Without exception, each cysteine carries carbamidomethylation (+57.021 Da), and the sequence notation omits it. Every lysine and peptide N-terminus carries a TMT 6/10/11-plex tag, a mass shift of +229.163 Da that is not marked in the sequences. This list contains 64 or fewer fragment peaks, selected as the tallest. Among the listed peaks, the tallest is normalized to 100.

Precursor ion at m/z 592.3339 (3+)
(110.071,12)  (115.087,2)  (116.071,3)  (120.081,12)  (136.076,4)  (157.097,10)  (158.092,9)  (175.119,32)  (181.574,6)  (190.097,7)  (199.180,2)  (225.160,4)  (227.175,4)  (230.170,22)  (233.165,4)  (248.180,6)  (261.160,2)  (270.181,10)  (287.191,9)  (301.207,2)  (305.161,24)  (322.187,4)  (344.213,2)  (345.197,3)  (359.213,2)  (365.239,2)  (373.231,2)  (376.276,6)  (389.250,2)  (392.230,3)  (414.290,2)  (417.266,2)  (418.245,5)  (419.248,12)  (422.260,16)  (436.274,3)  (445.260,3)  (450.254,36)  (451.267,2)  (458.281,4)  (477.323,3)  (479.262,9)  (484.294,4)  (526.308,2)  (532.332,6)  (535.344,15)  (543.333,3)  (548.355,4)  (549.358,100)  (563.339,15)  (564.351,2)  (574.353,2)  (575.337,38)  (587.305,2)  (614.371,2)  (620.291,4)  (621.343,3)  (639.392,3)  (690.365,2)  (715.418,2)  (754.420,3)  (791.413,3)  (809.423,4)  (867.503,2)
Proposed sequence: DIYSTVIDIHTLR, probability 0.99
Mods: only the fixed ones; Theoretical neutral mass: 1773.9828 Da; Matched intensity: 21%; Bond coverage: 10 of 12; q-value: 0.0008; Species: Mus musculus; Order taken from the database: S4-T5, T11-L12
What each peak is: 175.119 y1; 389.250 y3; 526.308 y4; 639.392 y5; 754.420 y6; 867.503 y7; 345.197 b1; 458.281 b2; 621.343 b3; 809.423 b5; 158.092 y1-NH3; 690.365 b4-H2O; 791.413 b5-H2O; 110.071 imm H; 136.076 imm Y; 230.170 tag ion

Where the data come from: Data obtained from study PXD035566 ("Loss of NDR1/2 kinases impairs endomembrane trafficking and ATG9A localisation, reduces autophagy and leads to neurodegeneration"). The analysed material came from Mus musculus. The protein sample was treated with trypsin for digestion. The fragmentation method was HCD, and the measurements were made on Orbitrap Eclipse.